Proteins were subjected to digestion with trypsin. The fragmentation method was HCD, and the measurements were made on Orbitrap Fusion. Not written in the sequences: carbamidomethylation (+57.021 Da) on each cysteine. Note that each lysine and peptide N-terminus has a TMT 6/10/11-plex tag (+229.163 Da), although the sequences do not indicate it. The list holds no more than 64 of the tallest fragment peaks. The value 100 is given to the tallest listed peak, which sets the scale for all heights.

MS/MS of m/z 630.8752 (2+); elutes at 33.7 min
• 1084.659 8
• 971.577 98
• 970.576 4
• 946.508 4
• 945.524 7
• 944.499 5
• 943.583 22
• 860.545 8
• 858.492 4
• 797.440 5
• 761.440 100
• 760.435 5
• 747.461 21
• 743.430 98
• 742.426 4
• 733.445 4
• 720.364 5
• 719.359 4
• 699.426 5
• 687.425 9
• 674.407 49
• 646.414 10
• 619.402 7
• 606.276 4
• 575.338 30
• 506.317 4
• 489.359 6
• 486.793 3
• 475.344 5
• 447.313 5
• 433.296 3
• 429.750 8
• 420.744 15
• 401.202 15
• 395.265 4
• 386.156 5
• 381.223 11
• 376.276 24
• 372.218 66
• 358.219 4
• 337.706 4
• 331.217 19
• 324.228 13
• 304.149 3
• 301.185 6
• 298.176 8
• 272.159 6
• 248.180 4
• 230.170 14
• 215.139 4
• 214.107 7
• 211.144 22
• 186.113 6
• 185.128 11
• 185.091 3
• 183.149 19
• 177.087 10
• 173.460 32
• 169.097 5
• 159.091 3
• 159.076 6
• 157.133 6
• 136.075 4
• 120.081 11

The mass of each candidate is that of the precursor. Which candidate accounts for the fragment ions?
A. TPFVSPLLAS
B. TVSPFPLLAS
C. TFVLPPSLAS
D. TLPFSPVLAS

Answer A: TPFVSPLLAS. Match counts for b and y ions: 8 for A, 6 for B, 4 for C and 4 for D.

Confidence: very high, 99%
Ion assignments:
177.09  y2
331.22  b1
575.34  b3
674.41  b4
761.44  b5
858.49  b6
971.58  b7
1084.66  b8
159.08  y2-H2O
272.16  y3-H2O
743.43  b5-H2O
646.41  a4
733.45  a5
943.58  a7
157.13  int. LA-CO
183.15  int. PL-CO
185.09  int. SP
185.13  int. LA
211.14  int. PL
298.18  int. SPL
324.23  int. PLL
395.27  int. PLLA
120.08  immonium F
230.17  intact tag